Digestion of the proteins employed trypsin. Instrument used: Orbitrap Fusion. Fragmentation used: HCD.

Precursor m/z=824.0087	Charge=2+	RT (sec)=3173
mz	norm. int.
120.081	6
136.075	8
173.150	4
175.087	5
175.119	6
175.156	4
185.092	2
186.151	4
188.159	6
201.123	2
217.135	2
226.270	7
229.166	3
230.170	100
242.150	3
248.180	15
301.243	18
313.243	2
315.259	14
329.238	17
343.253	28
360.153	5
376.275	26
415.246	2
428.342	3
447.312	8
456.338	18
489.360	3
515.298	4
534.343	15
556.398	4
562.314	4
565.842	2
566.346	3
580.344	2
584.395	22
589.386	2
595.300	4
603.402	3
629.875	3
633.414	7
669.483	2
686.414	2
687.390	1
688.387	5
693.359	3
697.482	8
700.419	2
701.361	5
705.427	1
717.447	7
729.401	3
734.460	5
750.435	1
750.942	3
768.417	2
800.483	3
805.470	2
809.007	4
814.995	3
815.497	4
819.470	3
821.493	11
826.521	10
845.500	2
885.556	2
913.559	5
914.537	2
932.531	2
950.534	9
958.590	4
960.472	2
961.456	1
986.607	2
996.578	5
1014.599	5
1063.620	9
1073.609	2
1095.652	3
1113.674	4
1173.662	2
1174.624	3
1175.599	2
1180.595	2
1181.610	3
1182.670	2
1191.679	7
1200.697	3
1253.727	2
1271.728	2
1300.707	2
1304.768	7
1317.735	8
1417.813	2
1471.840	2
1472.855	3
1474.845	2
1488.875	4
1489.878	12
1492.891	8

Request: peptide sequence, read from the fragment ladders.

The precursor's neutral mass is 1646.003 Da, given m/z 824.0087 and charge 2+.

From the C-terminus, the y series, with water plus one proton (19.018) as its origin:
y1 376.275: +357.257 = K(+229.16)
y2 447.312: +71.037 = A
y3 534.343: +87.031 = S
y4 633.414: +99.071 = V
y5 734.460: +101.046 = T
y6 821.493: +87.033 = S
y7 950.534: +129.041 = E
y8 1063.620: +113.086 = L/I
y9 1191.679: +128.059 = Q
y10 1304.768: +113.089 = L/I
Gap between the last y ion and the whole peptide (MH+): 342.24 = L/I with the terminal +229.16

Start at 1.007 (a proton) and follow the b series from the N-terminus:
b1 343.253: +342.246 = L/I with the terminal +229.16
b2 456.338: +113.085 = L/I
b3 584.395: +128.057 = Q
b4 697.482: +113.087 = L/I
b5 826.521: +129.039 = E
b6 913.559: +87.038 = S
b7 1014.599: +101.040 = T
b8 1113.674: +99.075 = V
b9 1200.697: +87.023 = S
b10 1271.728: +71.031 = A
Spacing between the final b ion and MH+ minus water: 357.27 = K(+229.16)

The peptide (+229.16)-LLQLESTVSAK(+229.16) is the match, with a theoretical mass of 1646.002 Da. The steps do not tell L from I, so the letters chosen there are not shown by the ladders.

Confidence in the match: firm
Identified fragments:
* 201.12 = internal TV
* 230.17 = intact tag
* 242.15 = internal LQ
* 315.26 = a1
* 343.25 = b1
* 376.28 = y1
* 428.34 = a2
* 447.31 = y2
* 456.34 = b2
* 534.34 = y3
* 556.40 = a3
* 584.40 = b3
* 633.41 = y4
* 669.48 = a4
* 697.48 = b4
* 734.46 = y5
* 815.00 = precursor-H2O 2+
* 815.50 = precursor-NH3 2+
* 821.49 = y6
* 826.52 = b5
* 885.56 = a6
* 913.56 = b6
* 932.53 = y7-H2O
* 950.53 = y7
* 986.61 = a7
* 1014.60 = b7
* 1063.62 = y8
* 1095.65 = b8-H2O
* 1113.67 = b8
* 1173.66 = y9-H2O
* 1191.68 = y9
* 1200.70 = b9
* 1253.73 = b10-H2O
* 1271.73 = b10
* 1304.77 = y10